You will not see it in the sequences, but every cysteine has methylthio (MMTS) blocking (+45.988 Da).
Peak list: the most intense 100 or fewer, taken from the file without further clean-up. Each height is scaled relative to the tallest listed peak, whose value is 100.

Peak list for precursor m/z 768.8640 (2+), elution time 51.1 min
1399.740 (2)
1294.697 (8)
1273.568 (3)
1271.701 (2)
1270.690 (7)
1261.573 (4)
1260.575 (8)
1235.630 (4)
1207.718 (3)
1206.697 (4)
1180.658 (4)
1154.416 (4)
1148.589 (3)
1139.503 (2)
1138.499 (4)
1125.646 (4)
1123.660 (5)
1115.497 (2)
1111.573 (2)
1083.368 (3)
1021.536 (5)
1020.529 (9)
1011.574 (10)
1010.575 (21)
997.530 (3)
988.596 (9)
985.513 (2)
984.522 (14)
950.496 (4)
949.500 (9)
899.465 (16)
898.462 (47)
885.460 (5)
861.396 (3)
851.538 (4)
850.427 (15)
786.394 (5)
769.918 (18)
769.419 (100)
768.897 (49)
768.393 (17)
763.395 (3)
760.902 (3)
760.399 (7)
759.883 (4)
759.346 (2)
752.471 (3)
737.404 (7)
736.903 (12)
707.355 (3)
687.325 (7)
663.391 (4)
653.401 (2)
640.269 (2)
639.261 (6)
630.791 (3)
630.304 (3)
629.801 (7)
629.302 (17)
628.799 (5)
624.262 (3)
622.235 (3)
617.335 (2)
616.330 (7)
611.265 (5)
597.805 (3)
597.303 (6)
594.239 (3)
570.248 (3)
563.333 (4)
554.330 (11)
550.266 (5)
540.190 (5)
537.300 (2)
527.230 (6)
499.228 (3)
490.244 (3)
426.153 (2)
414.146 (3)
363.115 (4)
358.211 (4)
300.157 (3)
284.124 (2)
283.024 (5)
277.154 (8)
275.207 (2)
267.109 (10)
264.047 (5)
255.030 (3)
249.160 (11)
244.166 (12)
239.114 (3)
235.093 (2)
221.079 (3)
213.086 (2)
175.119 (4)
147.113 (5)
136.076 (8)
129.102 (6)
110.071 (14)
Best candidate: YLCNVPGQPEDKK (confidence 99%)
Formula: C66H105N17O21S2 | Matched intensity: 23% | Cleavages seen: 8 of 12 | Taxon: Rattus norvegicus | Order taken from the database: P6-Q8, P9-D11
Ion assignments:
  898.462 y8
  899.465 y8 isotope
  249.160 a2
  136.076 immonium Y
  277.154 b2
  1260.575 y11
  687.325 y12 2+
  616.330 y5
  639.261 b5
  129.102 y1-H2O
  611.265 a5
  540.190 b4
  147.113 y1
  1261.573 y11 isotope
  363.115 int(CNV)
  624.262 int(PGQPED)
  622.235 b5-NH3
  630.791 y11 2+
  997.530 y9
  1111.573 y10
  426.153 b3
  275.207 y2
  640.269 b5 isotope
  617.335 y5 isotope

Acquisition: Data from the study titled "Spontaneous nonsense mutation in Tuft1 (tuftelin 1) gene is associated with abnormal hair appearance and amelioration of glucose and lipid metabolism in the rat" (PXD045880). Organism: Rattus norvegicus. Conditions of this sample: strain: BXH6 recombinant inbred; material: liver; genotype: Tuft1 nonsense mutant. Proteins were digested with trypsin. Fragmentation by HCD; spectra measured on Orbitrap Exploris 480.